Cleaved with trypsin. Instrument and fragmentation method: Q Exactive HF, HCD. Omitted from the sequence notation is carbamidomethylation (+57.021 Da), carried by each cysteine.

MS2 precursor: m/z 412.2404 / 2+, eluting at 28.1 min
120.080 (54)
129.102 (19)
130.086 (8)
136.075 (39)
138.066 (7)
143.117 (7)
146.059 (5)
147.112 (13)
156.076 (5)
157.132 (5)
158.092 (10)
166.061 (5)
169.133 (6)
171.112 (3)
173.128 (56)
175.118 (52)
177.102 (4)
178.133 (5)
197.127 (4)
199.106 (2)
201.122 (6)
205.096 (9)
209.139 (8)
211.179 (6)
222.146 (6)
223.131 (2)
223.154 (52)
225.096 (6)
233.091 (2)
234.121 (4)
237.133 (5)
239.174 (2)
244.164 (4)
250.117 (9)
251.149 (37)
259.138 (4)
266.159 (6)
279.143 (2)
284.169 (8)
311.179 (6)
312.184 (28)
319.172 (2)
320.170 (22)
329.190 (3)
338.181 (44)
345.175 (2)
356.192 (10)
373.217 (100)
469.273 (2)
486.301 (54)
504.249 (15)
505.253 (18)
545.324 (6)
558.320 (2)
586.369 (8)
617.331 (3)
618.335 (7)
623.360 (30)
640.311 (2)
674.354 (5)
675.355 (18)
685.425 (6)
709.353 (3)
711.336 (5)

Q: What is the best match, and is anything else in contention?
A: SLHIPTR (95%)

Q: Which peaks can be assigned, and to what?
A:
* 373.217 = y3
* 173.128 = a2
* 486.301 = y4
* 175.118 = y1
* 223.154 = internal LH-CO
* 338.181 = b3
* 251.149 = internal LH
* 623.360 = y5
* 312.184 = y5(2+)
* 320.170 = b3-H2O
* 158.092 = y1-NH3
* 356.192 = y3-NH3
* 201.122 = b2
* 259.138 = y2-NH3
* 171.112 = internal PT-CO
* 469.273 = y4-NH3
* 199.106 = internal PT

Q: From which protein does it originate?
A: Ubiquitin carboxyl-terminal hydrolase 34 (Usp34, Q6ZQ93), residues 2743 to 2749.

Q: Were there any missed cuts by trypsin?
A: Missed cleavages: none.

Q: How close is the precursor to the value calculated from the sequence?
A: The deviation from the calculated m/z of 412.2429 is -6.0 ppm.

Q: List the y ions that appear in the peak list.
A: y1, y3, y4 and y5.